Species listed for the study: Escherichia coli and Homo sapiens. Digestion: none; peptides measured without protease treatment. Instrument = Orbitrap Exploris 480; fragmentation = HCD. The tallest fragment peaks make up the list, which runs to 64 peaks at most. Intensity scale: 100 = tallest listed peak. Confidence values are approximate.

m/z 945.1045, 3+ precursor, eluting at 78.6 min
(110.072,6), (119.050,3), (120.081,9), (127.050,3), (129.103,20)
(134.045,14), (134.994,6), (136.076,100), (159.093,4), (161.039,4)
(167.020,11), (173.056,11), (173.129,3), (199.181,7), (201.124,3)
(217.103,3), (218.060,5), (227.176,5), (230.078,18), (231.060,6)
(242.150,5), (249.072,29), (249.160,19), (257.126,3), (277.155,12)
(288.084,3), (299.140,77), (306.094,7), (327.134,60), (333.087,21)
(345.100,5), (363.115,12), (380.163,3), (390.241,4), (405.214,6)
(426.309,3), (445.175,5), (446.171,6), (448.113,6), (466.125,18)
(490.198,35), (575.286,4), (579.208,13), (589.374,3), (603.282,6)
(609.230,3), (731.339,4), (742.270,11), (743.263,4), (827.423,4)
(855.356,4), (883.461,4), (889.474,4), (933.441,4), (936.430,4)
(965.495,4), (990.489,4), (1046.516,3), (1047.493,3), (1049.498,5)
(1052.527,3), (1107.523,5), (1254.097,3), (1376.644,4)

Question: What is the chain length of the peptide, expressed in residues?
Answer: It contains 24 residues.

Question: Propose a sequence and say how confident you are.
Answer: YYYIQQDTKGDYQKALLYLCGGDD (confidence 99%)

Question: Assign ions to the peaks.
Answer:
134.05,y1
136.08,imm Y
161.04,internal CG
173.06,internal GD
199.18,internal LL-CO
217.10,internal LC
218.06,internal CGG
227.18,internal LL
230.08,internal GGD
231.06,y2-H2O
242.15,internal IQ
249.07,y2
249.16,internal YI-CO
257.13,internal QQ
277.16,internal YI
288.08,y3-H2O
299.14,a2
306.09,y3
327.13,b2
333.09,internal CGGD
363.12,y4
380.16,internal YLC
390.24,internal LLY
405.21,internal YIQ
426.31,internal KALL
448.11,y5-H2O
466.13,y5
490.20,b3
575.29,y11-H2O^2
579.21,y6
603.28,b4
731.34,b5
742.27,y7
855.36,y8
933.44,b15^2
1046.52,b17^2
1254.10,y22^2

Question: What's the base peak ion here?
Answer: That's imm Y at m/z 136.076, in other words the immonium ion of tyrosine.

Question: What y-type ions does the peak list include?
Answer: y1, y2, y3, y4, y5, y6, y7, y8 and y22.

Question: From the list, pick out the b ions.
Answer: b2, b3, b4, b5, b15 and b17.

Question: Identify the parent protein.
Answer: Annexin A2 (ANXA2, P07355, Homo sapiens), residues 316 to 339 (not unique: other genes encoding it, 1).